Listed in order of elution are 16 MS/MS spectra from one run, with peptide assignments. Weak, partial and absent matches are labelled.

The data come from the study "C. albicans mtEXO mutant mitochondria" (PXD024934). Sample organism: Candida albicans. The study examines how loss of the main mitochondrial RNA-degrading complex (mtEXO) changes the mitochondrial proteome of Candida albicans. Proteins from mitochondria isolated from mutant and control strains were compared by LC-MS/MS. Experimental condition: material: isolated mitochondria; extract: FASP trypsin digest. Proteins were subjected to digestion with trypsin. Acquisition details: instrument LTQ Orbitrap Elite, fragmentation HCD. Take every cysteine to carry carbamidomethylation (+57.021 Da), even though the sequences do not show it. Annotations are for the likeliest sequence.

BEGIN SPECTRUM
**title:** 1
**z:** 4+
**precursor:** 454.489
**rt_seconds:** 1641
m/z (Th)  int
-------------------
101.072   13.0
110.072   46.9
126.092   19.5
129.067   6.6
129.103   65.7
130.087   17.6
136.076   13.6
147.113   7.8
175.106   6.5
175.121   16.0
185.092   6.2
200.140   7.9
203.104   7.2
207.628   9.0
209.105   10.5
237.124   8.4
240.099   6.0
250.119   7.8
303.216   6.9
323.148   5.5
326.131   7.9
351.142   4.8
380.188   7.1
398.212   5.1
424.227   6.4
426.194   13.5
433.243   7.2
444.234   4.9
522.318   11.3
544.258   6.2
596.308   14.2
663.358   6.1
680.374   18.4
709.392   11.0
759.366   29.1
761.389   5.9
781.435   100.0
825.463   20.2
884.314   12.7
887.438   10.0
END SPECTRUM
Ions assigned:
y1 +R 175.121
y2 +K 303.216
y6 759.366
y6++ 380.188
y7++ +K 444.234
y11+++ 424.227
b5 544.258
y3-H2O++ 207.628
y5-NH3++ 323.148
a2 237.124
imm(Q) 101.072
imm(H) 110.072
imm(Y) 136.076
Possible peptides:
1. TYHAAAQIAKPDDEKR at M+1 0.75

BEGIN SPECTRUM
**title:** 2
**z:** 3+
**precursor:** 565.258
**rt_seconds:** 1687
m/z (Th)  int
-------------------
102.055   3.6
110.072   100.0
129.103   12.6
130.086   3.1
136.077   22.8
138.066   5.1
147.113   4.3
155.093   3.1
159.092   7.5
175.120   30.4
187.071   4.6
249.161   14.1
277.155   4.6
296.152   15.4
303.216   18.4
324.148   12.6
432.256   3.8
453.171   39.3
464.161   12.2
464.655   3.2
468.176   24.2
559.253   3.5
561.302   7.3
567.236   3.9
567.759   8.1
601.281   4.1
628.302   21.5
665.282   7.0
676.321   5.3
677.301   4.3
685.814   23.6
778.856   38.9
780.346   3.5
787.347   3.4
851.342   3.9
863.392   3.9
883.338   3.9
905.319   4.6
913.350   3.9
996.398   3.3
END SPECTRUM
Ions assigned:
y1 +R 175.120
y2 +K 303.216
y3 +E 432.256
y4 +E 561.302
y5 +D 676.321
y12++ 685.814
y13++ +W 778.856
b2 +HW 324.148
b10++ 567.236
y12-NH3++ 677.301
a2 296.152
prec-H2O+++ 559.253
imm(E) 102.055
imm(H) 110.072
imm(W) 159.092
Possible peptides:
1. HWDGGISKDDEEKR with a sodium ion in place of a proton (+21.982 Da); the site is not settled 0.90
Source protein: Sterol 24-C-methyltransferase (ERG6, O74198)
Position in protein: 52-65

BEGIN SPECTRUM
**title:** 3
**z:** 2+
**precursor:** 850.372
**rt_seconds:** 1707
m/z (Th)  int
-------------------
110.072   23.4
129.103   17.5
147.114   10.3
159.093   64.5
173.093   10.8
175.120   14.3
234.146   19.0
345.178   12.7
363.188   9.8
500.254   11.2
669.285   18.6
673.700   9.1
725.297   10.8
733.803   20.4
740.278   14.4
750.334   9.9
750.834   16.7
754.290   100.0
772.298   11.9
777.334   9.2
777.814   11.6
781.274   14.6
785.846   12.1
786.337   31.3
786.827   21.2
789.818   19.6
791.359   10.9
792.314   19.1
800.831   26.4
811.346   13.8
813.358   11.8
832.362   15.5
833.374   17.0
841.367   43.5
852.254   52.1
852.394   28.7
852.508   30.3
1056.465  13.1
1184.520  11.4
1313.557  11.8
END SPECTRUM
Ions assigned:
y1 +K 147.114
y2 +S 234.146
y3 +E 363.188
y4 +H 500.254
y6 +QY 791.359
y8 +D(na)K 1056.465
y9 +Q 1184.520
y10 +E 1313.557
y11++ +W 750.334
y12++ +A 785.846
b6 781.274
b10++ 669.285
b11++ +E 733.803
y1-H2O 129.103
y3-H2O 345.178
y12-NH3++ 777.334
b11-NH3++ 725.297
a2 173.093
prec-H2O++ 841.367
imm(H) 110.072
imm(W) 159.093
y11++ M+1 750.834
Possible peptides:
1. EAWEQDKQYHESK and a sodium ion in place of a proton (+21.982 Da), position not fixed by the fragments 0.90
Source protein: Mss51p (MSS51, A0A1D8PU44)
Position in protein: 91-103

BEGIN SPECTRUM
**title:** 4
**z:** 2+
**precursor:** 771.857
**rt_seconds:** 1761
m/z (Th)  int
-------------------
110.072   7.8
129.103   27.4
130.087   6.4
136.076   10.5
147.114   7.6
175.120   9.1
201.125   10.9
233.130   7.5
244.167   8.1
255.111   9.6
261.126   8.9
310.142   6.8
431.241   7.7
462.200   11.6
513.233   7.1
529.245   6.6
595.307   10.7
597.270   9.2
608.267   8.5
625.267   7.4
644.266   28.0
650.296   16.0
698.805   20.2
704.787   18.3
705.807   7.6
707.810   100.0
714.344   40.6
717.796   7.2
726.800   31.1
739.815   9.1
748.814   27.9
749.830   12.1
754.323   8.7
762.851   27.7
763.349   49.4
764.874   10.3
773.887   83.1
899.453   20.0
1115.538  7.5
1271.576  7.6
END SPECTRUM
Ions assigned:
y1 +K 147.114
y8 899.453
y12 1271.576
y13++ +R 714.344
b5 529.245
b6 +D 644.266
b13++ 698.805
y1-H2O 129.103
y1-NH3 130.087
b2-NH3 255.111
prec-H2O++ 762.851
prec-NH3++ 763.349
Possible peptides:
1. DRGEADTSLQTAEK with a sodium ion in place of a proton (+21.982 Da) (unlocalised) 0.40

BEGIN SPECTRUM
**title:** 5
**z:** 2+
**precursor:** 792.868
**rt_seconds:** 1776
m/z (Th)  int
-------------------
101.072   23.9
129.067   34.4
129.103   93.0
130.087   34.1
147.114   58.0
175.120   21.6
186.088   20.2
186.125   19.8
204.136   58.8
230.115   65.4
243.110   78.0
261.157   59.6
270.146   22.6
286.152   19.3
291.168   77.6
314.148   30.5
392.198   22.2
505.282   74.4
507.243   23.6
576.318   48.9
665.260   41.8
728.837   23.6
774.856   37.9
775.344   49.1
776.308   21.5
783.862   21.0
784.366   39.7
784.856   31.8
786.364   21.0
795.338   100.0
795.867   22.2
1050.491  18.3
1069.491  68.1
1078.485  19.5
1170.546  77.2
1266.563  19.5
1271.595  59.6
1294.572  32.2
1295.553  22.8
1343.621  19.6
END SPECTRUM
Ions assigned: -
Possible peptides: unknown

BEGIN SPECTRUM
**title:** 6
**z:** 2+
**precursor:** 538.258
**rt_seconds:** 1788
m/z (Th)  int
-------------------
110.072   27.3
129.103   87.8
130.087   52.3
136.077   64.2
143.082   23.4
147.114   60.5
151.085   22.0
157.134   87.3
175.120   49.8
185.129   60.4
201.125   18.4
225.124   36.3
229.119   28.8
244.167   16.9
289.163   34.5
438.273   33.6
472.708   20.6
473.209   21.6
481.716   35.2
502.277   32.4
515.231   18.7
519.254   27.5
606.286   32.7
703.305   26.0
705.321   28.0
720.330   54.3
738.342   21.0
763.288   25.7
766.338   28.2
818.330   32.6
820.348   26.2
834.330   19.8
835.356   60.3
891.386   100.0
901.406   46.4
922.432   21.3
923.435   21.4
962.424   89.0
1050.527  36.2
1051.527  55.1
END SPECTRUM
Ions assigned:
y1 +K 147.114
y7 820.348
y8 +A 891.386
y9 +A 962.424
y9++ 481.716
b2 +LA 185.129
b8 766.338
y1-H2O 129.103
y1-NH3 130.087
y9-H2O++ 472.708
a2 157.134
a8 738.342
int AA 143.082
imm(Y) 136.077
y9-H2O++ M+1 473.209
Possible peptides:
1. LAADQASSYK and a sodium ion in place of a proton (+21.982 Da), position not fixed by the fragments 0.90
Source protein: Fumarate reductase (OSM2, Q5AKX2)
Position in protein: 472-481

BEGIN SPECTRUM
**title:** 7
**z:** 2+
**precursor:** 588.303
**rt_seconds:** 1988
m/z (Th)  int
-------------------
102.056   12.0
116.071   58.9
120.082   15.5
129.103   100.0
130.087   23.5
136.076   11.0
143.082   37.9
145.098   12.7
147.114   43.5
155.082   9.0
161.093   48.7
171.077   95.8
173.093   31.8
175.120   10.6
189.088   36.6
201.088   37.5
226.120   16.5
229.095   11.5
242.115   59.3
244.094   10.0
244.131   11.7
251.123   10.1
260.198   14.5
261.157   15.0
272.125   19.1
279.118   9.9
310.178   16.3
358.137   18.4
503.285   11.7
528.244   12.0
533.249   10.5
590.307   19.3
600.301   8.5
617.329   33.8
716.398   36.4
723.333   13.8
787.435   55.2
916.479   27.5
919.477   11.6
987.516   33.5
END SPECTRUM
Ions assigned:
y1 +K 147.114
y2 +I 260.198
y4 +NE 503.285
y5 +N 617.329
y6 +V 716.398
y7 +A 787.435
y8 +E 916.479
y9 +A 987.516
b2 +ST 189.088
y1-H2O 129.103
y1-NH3 130.087
y5-NH3 600.301
b2-H2O 171.077
b3-H2O 242.115
a2 161.093
int TA-CO 145.098
int TA-H2O 155.082
int TA 173.093
int AE 201.088
int NN 229.095
int NE 244.094
int AEA 272.125
int NNE 358.137
imm(E) 102.056
Possible peptides:
1. STAEAVNNEIK 0.99
Monoisotopic mass: 1174.5830 Da
Backbone bonds with an ion: 8 of 10
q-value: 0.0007
Source protein: Hgt7p (HGT7, A0A1D8PG81)
Position in protein: 10-20
Residues whose order the peaks leave open: S1-T2, N8-E9

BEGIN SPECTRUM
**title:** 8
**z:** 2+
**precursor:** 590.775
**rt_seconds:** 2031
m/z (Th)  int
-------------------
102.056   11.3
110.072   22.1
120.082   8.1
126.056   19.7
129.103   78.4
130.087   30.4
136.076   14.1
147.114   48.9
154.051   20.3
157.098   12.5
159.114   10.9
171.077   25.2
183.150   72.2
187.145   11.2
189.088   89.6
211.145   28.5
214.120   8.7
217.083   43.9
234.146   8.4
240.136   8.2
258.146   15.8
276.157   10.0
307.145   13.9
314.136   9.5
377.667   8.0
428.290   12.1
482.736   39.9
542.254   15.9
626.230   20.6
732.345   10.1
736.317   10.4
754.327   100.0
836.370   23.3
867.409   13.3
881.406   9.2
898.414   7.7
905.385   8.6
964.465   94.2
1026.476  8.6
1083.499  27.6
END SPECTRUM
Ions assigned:
y1 +K 147.114
y2 +E 276.157
y6 754.327
y6++ 377.667
y7 +L 867.409
y8 +P 964.465
y8++ 482.736
b2 +SE 217.083
b3 +P 314.136
b8 905.385
y1-H2O 129.103
y1-NH3 130.087
y2-H2O 258.146
y6-H2O 736.317
a2 189.088
int PL-CO 183.150
int PL 211.145
imm(E) 102.056
Possible peptides:
1. SEPLPTEEEK, carrying a sodium ion in place of a proton (+21.982 Da) at an undetermined site 0.90
Source protein: protein disulfide-isomerase (PDI1, A0A1D8PR99)
Position in protein: 380-389

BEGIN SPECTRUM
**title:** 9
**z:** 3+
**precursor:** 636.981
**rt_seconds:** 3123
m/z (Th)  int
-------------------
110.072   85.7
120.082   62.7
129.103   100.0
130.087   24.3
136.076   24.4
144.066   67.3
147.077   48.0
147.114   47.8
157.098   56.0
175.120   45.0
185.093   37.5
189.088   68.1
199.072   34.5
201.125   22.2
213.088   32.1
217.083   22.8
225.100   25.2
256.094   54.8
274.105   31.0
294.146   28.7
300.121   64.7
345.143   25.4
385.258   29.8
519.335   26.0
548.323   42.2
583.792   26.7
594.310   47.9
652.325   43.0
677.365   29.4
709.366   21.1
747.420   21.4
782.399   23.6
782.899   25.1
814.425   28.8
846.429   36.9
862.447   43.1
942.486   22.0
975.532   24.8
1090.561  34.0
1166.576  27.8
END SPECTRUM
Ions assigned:
y1 +R 175.120
y3 +PL 385.258
y4 +Y 548.323
y5 +E 677.365
y6 +H 814.425
y7 +Q 942.486
y9 +SH 1166.576
y9++ 583.792
y10++ +H 652.325
y12++ +FL 782.399
y14++ +GA 846.429
b2 +DT 217.083
b3 +G 274.105
b4 +A 345.143
b2-H2O 199.072
b3-H2O 256.094
a2 189.088
int HS 225.100
imm(H) 110.072
imm(F) 120.082
imm(Y) 136.076
y12++ M+1 782.899
Possible peptides:
1. DTGAFLHSHQHEYPLR at M+1 0.99
Monoisotopic mass: 1906.9074 Da
Backbone bonds with an ion: 11 of 15
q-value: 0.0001
Source protein: Dolichyl-phosphate-mannose--protein mannosyltransferase 4 (PMT4, Q59X23)
Position in protein: 340-355
Residues whose order the peaks leave open: D1-T2, F5-L6, S8-H9, P14-L15

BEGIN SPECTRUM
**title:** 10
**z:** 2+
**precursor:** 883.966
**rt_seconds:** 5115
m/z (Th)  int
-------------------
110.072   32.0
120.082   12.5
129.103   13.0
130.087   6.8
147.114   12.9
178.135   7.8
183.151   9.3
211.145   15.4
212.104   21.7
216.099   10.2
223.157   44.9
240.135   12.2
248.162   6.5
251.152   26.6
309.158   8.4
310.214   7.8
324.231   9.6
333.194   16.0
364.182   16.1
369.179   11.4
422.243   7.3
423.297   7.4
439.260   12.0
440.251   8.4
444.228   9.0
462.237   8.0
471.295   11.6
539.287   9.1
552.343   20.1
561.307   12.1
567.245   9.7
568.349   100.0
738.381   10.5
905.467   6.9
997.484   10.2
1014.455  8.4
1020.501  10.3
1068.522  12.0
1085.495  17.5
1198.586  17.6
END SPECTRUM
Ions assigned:
y1 +K 147.114
y4 +PNI 471.295
y5 +P 568.349
b2 +HI 251.152
b11 1198.586
y1-H2O 129.103
y1-NH3 130.087
b3-H2O 364.182
a2 223.157
int PN 212.104
int PPN 309.158
int PPNI 422.243
imm(H) 110.072
Possible peptides:
1. HIMLDTTTGLDPPNIK at M+1 0.90
Monoisotopic mass: 1764.9080 Da
Backbone bonds with an ion: 4 of 15
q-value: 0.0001
Source protein: Phospholipid:diacylglycerol acyltransferase (LRO1, A0A1D8PCB0)
Position in protein: 257-272
Residues whose order the peaks leave open: H1-I2, M3-D11, P13-I15

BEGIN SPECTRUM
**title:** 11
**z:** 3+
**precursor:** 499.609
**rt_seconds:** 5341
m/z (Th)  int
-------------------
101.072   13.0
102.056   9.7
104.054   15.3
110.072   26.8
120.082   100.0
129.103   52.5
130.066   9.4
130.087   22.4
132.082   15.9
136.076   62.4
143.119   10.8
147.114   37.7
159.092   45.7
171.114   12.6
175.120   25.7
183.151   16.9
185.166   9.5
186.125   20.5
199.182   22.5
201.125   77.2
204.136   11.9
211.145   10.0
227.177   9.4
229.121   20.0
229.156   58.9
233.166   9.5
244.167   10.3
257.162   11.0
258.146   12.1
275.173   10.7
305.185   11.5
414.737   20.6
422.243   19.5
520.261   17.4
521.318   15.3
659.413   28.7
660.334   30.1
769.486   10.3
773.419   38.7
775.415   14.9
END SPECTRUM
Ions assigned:
y1 +K 147.114
y2 +Q 275.173
y3 +F 422.243
b4 520.261
y1-H2O 129.103
y1-NH3 130.087
y2-H2O 257.162
y2-NH3 258.146
imm(Q) 101.072
imm(M) 104.054
imm(F) 120.082
imm(Y) 136.076
Possible peptides:
1. KPYMINDLVFQK at M+1 0.90
Monoisotopic mass: 1494.7905 Da
Backbone bonds with an ion: 4 of 11
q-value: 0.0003
Source protein: Inositol hexakisphosphate and diphosphoinositol-pentakisphosphate kinase (FOB64_003654, A0A8H6BY83)
Position in protein: 320-331
Residues whose order the peaks leave open: K1-M4, I5-V9

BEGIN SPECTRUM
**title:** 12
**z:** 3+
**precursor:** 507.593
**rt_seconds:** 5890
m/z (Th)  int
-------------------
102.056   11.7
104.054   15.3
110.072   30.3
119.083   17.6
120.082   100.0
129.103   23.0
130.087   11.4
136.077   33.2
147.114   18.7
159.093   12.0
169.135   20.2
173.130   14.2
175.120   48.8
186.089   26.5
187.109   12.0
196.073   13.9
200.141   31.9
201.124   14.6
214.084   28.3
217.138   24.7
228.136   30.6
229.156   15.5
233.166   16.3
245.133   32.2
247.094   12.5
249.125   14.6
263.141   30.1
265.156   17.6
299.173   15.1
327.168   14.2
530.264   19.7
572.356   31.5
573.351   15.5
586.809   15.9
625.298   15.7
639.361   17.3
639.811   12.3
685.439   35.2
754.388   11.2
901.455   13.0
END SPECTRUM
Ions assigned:
y1 +R 175.120
y5 639.361
y6 +D 754.388
y7 +F 901.455
imm(E) 102.056
imm(H) 110.072
imm(F) 120.082
Possible peptides:
1. TQEFIFDHIVDR at M+1 0.80

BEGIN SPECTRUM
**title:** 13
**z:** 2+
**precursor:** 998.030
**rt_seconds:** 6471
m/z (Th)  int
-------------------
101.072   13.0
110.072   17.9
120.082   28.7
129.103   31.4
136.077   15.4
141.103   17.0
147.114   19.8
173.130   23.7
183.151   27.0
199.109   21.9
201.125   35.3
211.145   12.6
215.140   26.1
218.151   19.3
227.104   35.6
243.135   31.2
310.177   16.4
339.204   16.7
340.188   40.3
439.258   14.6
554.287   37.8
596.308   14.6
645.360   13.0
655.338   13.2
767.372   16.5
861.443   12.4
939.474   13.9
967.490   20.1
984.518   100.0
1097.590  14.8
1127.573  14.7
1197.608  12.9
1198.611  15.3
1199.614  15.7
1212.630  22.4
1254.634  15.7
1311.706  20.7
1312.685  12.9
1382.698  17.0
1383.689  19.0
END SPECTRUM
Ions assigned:
y1 +K 147.114
y2 +A 218.151
y7 645.360
y11 984.518
y13 +DI 1212.630
y14 +V 1311.706
b2 +IE 243.135
y1-H2O 129.103
y2-NH3 201.125
y11-NH3 967.490
a2 215.140
int PEL 340.188
int PELV 439.258
int PELVD 554.287
Possible peptides:
1. IETPELVDIPNGAGGVVDAK at M+1 0.90
Monoisotopic mass: 1993.0368 Da
Backbone bonds with an ion: 7 of 19
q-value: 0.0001
Source protein: Outer spore wall assembly protein SHE10 (CAALFM_CR05030WA, A0A1D8PSW7)
Position in protein: 715-734
Residues whose order the peaks leave open: I1-E2, T3-L6, D8-I9, P10-A13, G14-D18

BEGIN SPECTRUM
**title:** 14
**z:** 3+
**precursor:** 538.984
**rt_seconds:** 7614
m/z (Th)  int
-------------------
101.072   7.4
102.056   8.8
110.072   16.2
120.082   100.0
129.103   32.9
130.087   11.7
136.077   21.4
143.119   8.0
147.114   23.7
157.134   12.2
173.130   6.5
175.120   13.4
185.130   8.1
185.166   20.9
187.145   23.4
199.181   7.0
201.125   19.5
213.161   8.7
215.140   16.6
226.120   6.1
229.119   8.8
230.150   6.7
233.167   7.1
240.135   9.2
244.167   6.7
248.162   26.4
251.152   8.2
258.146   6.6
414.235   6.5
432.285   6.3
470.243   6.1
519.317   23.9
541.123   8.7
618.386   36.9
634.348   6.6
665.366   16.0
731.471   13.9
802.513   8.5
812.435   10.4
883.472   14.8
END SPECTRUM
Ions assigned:
y1 +K 147.114
y2 +T 248.162
y4 +AL 432.285
y5 +S 519.317
y6 +V 618.386
y7 +I 731.471
y8 +A 802.513
b4 414.235
b7 +PPG 665.366
b8 +F 812.435
b9 +A 883.472
y1-H2O 129.103
y1-NH3 130.087
y2-H2O 230.150
int AI-CO 157.134
int AI 185.130
int IV-CO 185.166
int LT-CO 187.145
int IV 213.161
int LT 215.140
int VSA-H2O 240.135
int VSA 258.146
int PPGFA 470.243
imm(F) 120.082
Possible peptides:
1. GDKLPPGFAIVSALTK at M+1 0.99
Monoisotopic mass: 1612.9188 Da
Backbone bonds with an ion: 9 of 15
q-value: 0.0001
Source protein: Fumarate reductase (OSM1, Q59T35)
Position in protein: 139-154
Residues whose order the peaks leave open: G1-L4, P5-G7, A13-L14

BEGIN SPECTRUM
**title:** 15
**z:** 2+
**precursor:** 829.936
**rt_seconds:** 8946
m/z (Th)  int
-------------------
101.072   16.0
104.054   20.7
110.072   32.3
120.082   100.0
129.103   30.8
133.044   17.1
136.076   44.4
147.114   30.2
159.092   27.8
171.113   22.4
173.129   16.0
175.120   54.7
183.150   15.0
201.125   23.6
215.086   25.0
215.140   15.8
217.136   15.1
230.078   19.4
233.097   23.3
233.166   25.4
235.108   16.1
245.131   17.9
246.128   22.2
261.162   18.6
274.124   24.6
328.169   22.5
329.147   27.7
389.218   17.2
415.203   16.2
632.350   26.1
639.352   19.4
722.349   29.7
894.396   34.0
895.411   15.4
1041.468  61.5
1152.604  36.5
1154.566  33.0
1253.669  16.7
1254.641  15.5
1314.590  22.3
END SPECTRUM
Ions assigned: -
Possible peptides: no confident match

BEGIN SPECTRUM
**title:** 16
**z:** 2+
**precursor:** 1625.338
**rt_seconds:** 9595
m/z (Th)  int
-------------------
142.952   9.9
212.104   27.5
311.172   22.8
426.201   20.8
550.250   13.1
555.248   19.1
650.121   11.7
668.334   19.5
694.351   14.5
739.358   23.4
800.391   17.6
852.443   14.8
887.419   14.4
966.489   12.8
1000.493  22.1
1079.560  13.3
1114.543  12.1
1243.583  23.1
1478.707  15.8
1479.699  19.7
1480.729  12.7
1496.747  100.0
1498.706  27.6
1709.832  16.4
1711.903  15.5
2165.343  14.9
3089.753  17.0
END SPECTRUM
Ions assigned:
y5 550.250
y7 +HI 800.391
y8 +S 887.419
y9 +L 1000.493
y12 +GAD 1243.583
y15 +PGV 1496.747
y17 +NV 1709.832
b9 966.489
b10 +L 1079.560
y15-H2O 1478.707
y15-NH3 1479.699
int NP 212.104
int PNV 311.172
Possible peptides:
1. LNPNVDELALFDVVNVPGVGADLSHINSDSK at M+1 0.90
Monoisotopic mass: 3247.6361 Da
Backbone bonds with an ion: 9 of 30
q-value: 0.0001
Source protein: Malate dehydrogenase, cytoplasmic (MDH1, P83778)
Position in protein: 23-53
Residues whose order the peaks leave open: L1-A9, F11-V14, N15-V16, P17-V19, G20-D22, H25-I26, N27-K31